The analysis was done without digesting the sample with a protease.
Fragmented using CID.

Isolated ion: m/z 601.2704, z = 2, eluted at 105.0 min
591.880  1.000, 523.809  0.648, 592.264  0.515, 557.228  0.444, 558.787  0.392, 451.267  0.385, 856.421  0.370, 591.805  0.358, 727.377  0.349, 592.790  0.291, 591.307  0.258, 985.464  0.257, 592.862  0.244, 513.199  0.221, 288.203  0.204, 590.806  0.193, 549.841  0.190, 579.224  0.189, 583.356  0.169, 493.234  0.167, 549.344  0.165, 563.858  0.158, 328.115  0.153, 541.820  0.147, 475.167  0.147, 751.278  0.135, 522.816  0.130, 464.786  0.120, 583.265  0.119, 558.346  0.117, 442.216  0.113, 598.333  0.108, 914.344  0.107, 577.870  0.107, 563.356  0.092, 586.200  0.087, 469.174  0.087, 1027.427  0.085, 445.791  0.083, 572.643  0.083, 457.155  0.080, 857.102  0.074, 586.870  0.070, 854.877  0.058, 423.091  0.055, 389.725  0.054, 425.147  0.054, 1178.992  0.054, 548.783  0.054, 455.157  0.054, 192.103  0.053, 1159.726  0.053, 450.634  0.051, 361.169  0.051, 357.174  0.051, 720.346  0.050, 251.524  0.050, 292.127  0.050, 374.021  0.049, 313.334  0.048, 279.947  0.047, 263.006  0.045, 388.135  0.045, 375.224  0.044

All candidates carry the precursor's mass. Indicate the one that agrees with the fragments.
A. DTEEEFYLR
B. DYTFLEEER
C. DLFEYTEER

A: DTEEEFYLR. Matched ions (b and y): 11 for A, 1 for B and 1 for C.

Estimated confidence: 99%
Labelled peaks:
y2: 288.20
b3-H2O: 328.12
internal EEE: 388.14
y3: 451.27
b4-H2O: 457.16
b4: 475.17
y7^2: 493.23
b5-H2O: 586.20
precursor-H2O^2: 592.26
y4: 598.33
y5: 727.38
b6: 751.28
y6: 856.42
b7: 914.34
y7: 985.46
b8: 1027.43